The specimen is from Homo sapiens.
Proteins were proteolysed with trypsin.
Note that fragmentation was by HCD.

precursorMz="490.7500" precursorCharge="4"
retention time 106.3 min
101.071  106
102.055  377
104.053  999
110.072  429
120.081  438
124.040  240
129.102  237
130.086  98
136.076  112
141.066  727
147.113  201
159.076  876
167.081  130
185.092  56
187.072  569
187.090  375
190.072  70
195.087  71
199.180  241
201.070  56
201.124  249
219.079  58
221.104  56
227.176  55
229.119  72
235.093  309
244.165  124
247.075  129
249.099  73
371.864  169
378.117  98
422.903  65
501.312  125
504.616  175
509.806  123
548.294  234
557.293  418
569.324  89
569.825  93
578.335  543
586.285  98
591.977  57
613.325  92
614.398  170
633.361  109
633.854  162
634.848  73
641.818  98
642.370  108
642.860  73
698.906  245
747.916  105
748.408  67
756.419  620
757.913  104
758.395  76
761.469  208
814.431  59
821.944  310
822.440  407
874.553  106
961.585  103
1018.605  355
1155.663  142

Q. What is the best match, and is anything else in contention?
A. GEMMDLQHGSLFLRTPK, probability 99%

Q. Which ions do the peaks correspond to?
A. 147.113 (y1+ +K), 244.165 (y2+ +P), 501.312 (y4+ +RT), 614.398 (y5+ +L), 761.469 (y6+ +F), 874.553 (y7+ +L), 961.585 (y8+ +S), 1018.605 (y9+ +G), 509.806 (y9++), 1155.663 (y10+ +H), 578.335 (y10++), 642.370 (y11++ +Q), 698.906 (y12++ +L), 756.419 (y13++ +D), 504.616 (y13+++), 821.944 (y14++ +M), 548.294 (y14+++), 591.977 (y15+++ +M), 187.072 (b2+ +GE), 129.102 (y1-H2O+), 130.086 (y1-NH3+), 569.825 (y10-NH3++), 633.361 (y11-H2O++), 633.854 (y11-NH3++), 159.076 (a2+), 195.087 (internal HG), 201.124 (internal SL), 219.079 (internal MD-CO), 229.119 (internal DL), 247.075 (internal MD), 378.117 (internal MMD), 101.071 (imm(Q)), 102.055 (imm(E)), 104.053 (imm(M)), 110.072 (imm(H)), 120.081 (imm(F)), 822.440 (y14++ iso1)

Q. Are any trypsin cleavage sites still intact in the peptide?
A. 1 missed, following R14.

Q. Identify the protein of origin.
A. L-lactate dehydrogenase A chain (LDHA, P00338), residues 60 to 76.

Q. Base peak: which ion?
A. That peak, m/z 104.053, is imm(M): the immonium ion of methionine.